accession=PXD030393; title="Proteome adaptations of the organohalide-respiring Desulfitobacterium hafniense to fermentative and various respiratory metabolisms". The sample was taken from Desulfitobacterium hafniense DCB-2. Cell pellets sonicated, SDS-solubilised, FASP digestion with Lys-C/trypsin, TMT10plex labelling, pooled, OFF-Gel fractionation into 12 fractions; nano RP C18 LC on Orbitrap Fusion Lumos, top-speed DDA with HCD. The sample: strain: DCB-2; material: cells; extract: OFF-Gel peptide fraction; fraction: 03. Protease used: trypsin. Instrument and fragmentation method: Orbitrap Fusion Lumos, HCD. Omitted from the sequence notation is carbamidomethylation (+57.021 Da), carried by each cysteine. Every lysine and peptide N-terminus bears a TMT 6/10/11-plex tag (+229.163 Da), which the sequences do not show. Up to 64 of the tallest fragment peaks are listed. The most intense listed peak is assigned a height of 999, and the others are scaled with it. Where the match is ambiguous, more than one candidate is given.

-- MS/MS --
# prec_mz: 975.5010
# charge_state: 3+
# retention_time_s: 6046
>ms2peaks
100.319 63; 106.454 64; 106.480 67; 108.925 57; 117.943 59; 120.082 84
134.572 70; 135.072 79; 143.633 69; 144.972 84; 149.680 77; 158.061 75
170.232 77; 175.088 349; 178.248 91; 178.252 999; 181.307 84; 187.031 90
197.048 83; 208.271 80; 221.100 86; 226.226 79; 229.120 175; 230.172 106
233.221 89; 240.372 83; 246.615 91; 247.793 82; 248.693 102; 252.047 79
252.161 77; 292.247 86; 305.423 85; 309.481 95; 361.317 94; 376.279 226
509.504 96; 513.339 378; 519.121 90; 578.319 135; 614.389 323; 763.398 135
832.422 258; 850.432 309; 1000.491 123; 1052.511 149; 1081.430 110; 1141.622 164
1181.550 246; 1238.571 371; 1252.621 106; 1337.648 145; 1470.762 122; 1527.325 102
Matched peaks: 120.082 -> immonium F | 230.172 -> cleaved tag | 376.279 -> y1 | 513.339 -> y2 | 578.319 -> b3 | 614.389 -> y3 | 763.398 -> b5 | 832.422 -> b6-H2O | 850.432 -> b6 | 1052.511 -> b7 | 1141.622 -> y8 | 1181.550 -> b8 | 1238.571 -> b9 | 1337.648 -> b10 | 1470.762 -> y11-H2O
Candidates:
#1 SFNQGSW[+15.9949]EGVVEFAEANNVTHK (fairly high, 90%)
Theoretical neutral mass: 2923.4506 Da
Precursor error: +10.4 ppm
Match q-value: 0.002
Residues whose order the peaks leave open: S1-N3, Q4-G5, V11-A14, E15-V19